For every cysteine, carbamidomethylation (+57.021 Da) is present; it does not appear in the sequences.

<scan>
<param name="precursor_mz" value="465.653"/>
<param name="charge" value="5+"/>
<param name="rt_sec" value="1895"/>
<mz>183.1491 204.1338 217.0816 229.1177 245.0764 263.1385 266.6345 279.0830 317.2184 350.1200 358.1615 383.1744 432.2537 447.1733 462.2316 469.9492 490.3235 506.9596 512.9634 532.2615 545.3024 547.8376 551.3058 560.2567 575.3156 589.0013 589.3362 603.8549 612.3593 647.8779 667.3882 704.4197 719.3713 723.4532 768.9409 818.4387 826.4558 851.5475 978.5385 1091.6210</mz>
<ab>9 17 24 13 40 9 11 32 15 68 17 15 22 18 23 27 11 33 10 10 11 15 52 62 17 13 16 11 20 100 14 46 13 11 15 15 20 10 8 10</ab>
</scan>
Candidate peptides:
#1 M[+15.9949]MAPILDEIAEDKKGHLVIGK [more likely than not, 75%]
#2 MM[+15.9949]APILDEIAEDKKGHLVIGK [less likely, 20%]
The fragments leave the site open.
From protein: Thioredoxin (trxA2, A0A0D8FT52)
Protein's organism: Ferrimicrobium acidiphilum
Precursor neutral mass: 2323.229 Da
Matched peaks, assuming the first: 204.1338 = y2 | 317.2184 = y3 | 723.4532 = y7 | 851.5475 = y8 | 490.3235 = y9^2 | 547.8376 = y10^2 | 612.3593 = y11^2 | 647.8779 = y12^2 | 432.2537 = y12^3 | 704.4197 = y13^2 | 469.9492 = y13^3 | 768.9409 = y14^2 | 512.9634 = y14^3 | 826.4558 = y15^2 | 551.3058 = y15^3 | 589.0013 = y16^3 | 279.0830 = b2 | 350.1200 = b3 | 447.1733 = b4 | 560.2567 = b5 | 383.1744 = b4-CH4SO | 532.2615 = a5 | 217.0816 = DE-CO internal | 229.1177 = LD internal | 245.0764 = DE internal | 358.1615 = LDE internal | 589.3362 = y16^3 M+1

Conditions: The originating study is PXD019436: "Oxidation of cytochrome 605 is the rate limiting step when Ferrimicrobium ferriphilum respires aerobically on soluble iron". Material from Ferrimicrobium acidiphilum DSM 19497 was analysed. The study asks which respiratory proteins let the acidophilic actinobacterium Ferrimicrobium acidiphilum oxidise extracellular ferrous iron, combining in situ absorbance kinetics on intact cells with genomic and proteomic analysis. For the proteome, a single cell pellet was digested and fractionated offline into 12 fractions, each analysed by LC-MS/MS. The sample: strain: DSM 19497; material: cells. The proteins were cleaved with trypsin. Recorded with HCD fragmentation (instrument: Orbitrap Fusion).